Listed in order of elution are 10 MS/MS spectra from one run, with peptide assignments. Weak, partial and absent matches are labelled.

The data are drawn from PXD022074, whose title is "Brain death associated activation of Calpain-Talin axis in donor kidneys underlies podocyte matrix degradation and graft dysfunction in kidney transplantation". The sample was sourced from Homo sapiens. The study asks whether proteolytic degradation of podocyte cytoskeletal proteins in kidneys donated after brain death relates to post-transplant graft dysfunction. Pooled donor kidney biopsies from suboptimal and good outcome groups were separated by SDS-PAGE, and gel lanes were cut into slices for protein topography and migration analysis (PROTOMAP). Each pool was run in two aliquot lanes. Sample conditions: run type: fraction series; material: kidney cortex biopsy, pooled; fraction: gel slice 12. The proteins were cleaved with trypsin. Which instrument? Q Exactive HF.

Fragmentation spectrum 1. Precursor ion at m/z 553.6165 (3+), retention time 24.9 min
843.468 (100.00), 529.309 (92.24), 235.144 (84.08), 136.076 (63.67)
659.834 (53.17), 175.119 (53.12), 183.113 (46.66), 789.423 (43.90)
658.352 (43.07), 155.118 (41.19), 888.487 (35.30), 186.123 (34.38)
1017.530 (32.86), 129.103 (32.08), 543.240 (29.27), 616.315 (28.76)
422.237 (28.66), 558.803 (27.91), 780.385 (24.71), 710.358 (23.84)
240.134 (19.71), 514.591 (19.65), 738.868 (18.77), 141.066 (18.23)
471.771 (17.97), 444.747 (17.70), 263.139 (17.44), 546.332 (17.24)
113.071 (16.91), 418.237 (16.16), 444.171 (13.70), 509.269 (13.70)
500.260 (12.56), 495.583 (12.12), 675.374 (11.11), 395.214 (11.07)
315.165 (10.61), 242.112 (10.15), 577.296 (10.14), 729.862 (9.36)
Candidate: [Delta:H(2)C(2)]-VGGTSDVEVNEKKDR, probability 0.65 / something unlisted, probability 0.35
What each peak is: {"y1 +R": 175.119, "y3 +KD": 418.237, "y4 +K": 546.332, "y5 +E": 675.374, "y6 +N": 789.423, "y6²⁺": 395.214, "y7 +V": 888.487, "y7²⁺": 444.747, "y8 +E": 1017.530, "y8²⁺": 509.269, "y9²⁺ +V": 558.803, "y10²⁺ +D": 616.315, "y11²⁺ +S": 659.834, "y12²⁺ +T": 710.358, "y13²⁺ +G": 738.868, "b2 +[Delta:H(2)C(2)]-VG": 183.113, "b3 +G": 240.134, "b6 +TSD": 543.240, "y4-NH3": 529.309, "y5-NH3": 658.352, "y8-H2O²⁺": 500.260, "y13-H2O²⁺": 729.862, "a2": 155.118}

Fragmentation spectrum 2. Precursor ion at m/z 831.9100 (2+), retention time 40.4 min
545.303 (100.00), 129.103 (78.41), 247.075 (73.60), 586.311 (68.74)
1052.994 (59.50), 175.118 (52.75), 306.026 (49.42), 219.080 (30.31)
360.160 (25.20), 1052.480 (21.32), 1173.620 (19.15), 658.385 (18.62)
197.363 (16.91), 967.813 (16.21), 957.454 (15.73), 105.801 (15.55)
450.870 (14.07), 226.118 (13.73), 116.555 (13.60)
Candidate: DMLEGQDSKLPSSVR at M+1, probability 0.90
What each peak is: {"y1 +R": 175.118, "y5": 545.303, "y6 +L": 658.385, "y11": 1173.620, "b2 +DM": 247.075, "b3 +L": 360.160, "a2": 219.080}

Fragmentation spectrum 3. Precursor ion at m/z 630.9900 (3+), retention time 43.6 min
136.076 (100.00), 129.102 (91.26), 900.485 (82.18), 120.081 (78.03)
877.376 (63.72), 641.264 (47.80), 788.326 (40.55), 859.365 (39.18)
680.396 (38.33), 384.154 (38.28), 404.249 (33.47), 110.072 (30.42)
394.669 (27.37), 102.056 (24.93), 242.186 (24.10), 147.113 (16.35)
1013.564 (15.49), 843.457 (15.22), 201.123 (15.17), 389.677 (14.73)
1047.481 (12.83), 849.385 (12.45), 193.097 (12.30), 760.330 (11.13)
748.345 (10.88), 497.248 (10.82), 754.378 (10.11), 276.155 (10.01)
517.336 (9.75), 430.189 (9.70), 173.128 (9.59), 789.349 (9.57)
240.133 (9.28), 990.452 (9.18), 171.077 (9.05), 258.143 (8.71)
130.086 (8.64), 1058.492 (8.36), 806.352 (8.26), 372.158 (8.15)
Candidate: ESGDRNFAIGYYLKEK at M+1, probability 0.99
What each peak is: {"y1 +K": 147.113, "y2 +E": 276.155, "y3 +K": 404.249, "y4 +L": 517.336, "y5 +Y": 680.396, "y6 +Y": 843.457, "y7 +G": 900.485, "y8 +I": 1013.564, "b8": 877.376, "b9 +I": 990.452, "b10 +G": 1047.481, "y1-H2O": 129.102, "y1-NH3": 130.086, "y2-H2O": 258.143, "b6-H2O": 641.264, "b7-H2O": 788.326, "b7-H2O²⁺": 394.669, "b8-H2O": 859.365, "b8-H2O²⁺": 430.189, "a1": 102.056, "a8": 849.385, "int(LK)": 242.186, "int(GYY)": 384.154, "immonium F": 120.081, "immonium Y": 136.076}

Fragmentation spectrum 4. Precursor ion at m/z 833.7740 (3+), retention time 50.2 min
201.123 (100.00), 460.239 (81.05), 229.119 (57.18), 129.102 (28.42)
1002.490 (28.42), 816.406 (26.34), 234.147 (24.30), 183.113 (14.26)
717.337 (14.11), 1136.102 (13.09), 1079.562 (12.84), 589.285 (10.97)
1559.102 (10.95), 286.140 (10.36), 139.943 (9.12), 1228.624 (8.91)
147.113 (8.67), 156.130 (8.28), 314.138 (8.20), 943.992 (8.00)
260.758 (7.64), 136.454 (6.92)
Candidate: EVLN[Deamidated]GLGKVTEKDIWVQEPESK, probability 0.90
What each peak is: {"y1 +K": 147.113, "y2 +S": 234.147, "y4 +PE": 460.239, "y5 +E": 589.285, "y6 +Q": 717.337, "y7 +V": 816.406, "y8 +W": 1002.490, "y19²⁺": 1079.562, "y20²⁺ +L": 1136.102, "b2 +EV": 229.119, "y1-H2O": 129.102, "y5-H2O²⁺": 286.140, "a2": 201.123}

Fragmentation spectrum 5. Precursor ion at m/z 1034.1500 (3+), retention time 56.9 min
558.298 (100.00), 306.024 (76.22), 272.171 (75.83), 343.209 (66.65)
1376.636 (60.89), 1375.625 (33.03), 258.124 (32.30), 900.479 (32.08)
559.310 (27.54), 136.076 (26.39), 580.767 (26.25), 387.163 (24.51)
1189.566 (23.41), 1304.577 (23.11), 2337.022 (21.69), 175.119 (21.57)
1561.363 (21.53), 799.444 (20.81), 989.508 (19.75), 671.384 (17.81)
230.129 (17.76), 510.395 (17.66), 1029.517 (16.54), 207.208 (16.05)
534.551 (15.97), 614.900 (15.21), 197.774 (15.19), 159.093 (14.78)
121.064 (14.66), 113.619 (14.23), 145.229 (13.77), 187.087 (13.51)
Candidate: AWEVNKGTNC[Carbamidomethyl]VTSYLADC[Carbamidomethyl]ETQLSQAPR at M+2, probability 0.90
What each peak is: {"y1 +R": 175.119, "y2 +P": 272.171, "y3 +A": 343.209, "y5 +SQ": 558.298, "y6 +L": 671.384, "y7 +Q": 799.444, "y8 +T": 900.479, "y9 +E": 1029.517, "y10 +C[Carbamidomethyl]": 1189.566, "y11 +D": 1304.577, "y12 +A": 1375.625, "b2 +AW": 258.124, "b3 +E": 387.163, "b10²⁺": 580.767, "a2": 230.129, "immonium Y": 136.076, "immonium W": 159.093, "y12 M+1": 1376.636}

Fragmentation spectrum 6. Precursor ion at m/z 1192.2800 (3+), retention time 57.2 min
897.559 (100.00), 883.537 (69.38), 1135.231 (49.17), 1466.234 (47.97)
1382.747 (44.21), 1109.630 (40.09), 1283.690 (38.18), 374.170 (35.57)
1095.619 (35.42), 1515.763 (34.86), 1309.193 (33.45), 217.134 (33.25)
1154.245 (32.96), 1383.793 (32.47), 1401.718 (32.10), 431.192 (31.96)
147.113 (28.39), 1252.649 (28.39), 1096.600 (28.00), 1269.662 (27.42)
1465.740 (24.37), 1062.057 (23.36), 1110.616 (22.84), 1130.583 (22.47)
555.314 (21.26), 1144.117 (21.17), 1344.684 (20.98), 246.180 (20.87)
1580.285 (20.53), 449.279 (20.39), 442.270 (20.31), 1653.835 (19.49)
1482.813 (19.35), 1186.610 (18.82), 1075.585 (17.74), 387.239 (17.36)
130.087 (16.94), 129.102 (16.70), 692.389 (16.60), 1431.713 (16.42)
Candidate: IGPFEVENALN[Deamidated]EHPSVAESAVVSSPDPIRGEVVK at M+1, probability 0.90
What each peak is: {"y1 +K": 147.113, "y2 +V": 246.180, "y8": 897.559, "y8²⁺": 449.279, "y10 +PD": 1109.630, "y10²⁺": 555.314, "y12 +SS": 1283.690, "y13 +V": 1382.747, "y21²⁺": 1062.057, "y22²⁺ +H": 1130.583, "y24²⁺ +N[Deamidated]E": 1252.649, "y25²⁺ +L": 1309.193, "y26²⁺ +A": 1344.684, "y27²⁺ +N": 1401.718, "y28²⁺ +E": 1466.234, "y29²⁺ +V": 1515.763, "y30²⁺ +E": 1580.285, "y31²⁺ +F": 1653.835, "y32³⁺ +P": 1135.231, "y33³⁺ +G": 1154.245, "y1-H2O": 129.102, "y1-NH3": 130.087, "y23-NH3²⁺": 1186.610, "int(PFE)": 374.170, "int(GPFE)": 431.192}

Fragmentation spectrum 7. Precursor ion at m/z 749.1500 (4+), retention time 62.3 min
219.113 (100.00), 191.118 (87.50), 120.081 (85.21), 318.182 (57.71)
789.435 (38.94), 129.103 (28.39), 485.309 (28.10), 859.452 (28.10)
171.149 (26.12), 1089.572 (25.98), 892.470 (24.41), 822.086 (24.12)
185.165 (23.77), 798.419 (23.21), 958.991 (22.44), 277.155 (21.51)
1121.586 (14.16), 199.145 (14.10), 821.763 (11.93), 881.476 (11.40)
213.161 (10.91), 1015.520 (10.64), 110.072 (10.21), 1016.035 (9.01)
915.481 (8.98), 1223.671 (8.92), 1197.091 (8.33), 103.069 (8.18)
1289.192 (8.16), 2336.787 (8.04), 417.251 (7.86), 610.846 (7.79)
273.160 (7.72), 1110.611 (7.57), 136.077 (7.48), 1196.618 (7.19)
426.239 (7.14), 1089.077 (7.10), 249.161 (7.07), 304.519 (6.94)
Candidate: AFVVLASQFLSHDPEQLTKELQQHVK at M+1, probability 0.80 / AFVVLASQ[Deamidated]FLSHDPEQLTKELQQHVK, probability 0.10 / something unlisted, probability 0.10
A deamidated peptide is hard to tell from a heavier isotope of the unmodified one.
What each peak is (best match): {"y7": 881.476, "y9 +TK": 1110.611, "y13²⁺": 789.435, "y15²⁺ +HD": 915.481, "y16²⁺ +S": 958.991, "y17²⁺ +L": 1015.520, "y18²⁺ +F": 1089.077, "y20²⁺ +SQ": 1196.618, "y21³⁺ +A": 821.763, "y22³⁺ +L": 859.452, "y23³⁺ +V": 892.470, "b2 +AF": 219.113, "b3 +V": 318.182, "b4 +V": 417.251, "y1-H2O": 129.103, "a2": 191.118, "int(VV-CO)": 171.149, "int(VL-CO)": 185.165, "int(VV)": 199.145, "int(VL)": 213.161, "immonium H": 110.072, "immonium F": 120.081, "y18²⁺ M+1": 1089.572}

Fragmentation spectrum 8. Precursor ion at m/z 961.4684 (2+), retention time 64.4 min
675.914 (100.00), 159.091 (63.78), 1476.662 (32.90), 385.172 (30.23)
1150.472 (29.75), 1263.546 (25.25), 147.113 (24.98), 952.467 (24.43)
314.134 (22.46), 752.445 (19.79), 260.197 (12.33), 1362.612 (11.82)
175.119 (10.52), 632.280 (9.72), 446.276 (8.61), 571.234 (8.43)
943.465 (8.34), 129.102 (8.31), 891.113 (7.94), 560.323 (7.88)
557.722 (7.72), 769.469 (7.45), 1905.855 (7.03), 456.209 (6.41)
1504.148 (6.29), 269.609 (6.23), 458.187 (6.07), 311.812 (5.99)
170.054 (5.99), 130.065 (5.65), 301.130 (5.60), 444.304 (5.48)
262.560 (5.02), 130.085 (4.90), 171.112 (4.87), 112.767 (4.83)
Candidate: no confident match

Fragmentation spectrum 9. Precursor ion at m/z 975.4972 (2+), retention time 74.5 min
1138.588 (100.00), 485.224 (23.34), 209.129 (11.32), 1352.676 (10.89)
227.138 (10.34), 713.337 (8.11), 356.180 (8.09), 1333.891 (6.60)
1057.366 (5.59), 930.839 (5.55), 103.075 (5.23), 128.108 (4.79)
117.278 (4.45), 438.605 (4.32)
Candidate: [Acetyl]-LAEELDVPVYLYGEAAR, probability 0.40 / something unlisted, probability 0.60
What each peak is: {"y10": 1138.588, "y12 +DV": 1352.676, "b2 +[Acetyl]-LA": 227.138, "b3 +E": 356.180, "b4 +E": 485.224, "b6 +LD": 713.337, "b2-H2O": 209.129, "a1": 128.108}

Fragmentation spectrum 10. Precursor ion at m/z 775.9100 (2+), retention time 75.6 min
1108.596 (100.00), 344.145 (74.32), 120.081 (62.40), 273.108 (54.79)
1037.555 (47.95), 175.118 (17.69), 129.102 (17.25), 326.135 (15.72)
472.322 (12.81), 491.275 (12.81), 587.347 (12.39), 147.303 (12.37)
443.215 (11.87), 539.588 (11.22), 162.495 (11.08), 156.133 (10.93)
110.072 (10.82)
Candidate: [Acetyl]-TEAVASSLYDILAR, probability 0.75 / something unlisted, probability 0.25
What each peak is: {"y1 +R": 175.118, "y4 +ILA": 472.322, "y5 +D": 587.347, "y9": 1037.555, "y10 +A": 1108.596, "b2 +[Acetyl]-TE": 273.108, "b3 +A": 344.145, "b4 +V": 443.215, "b3-H2O": 326.135}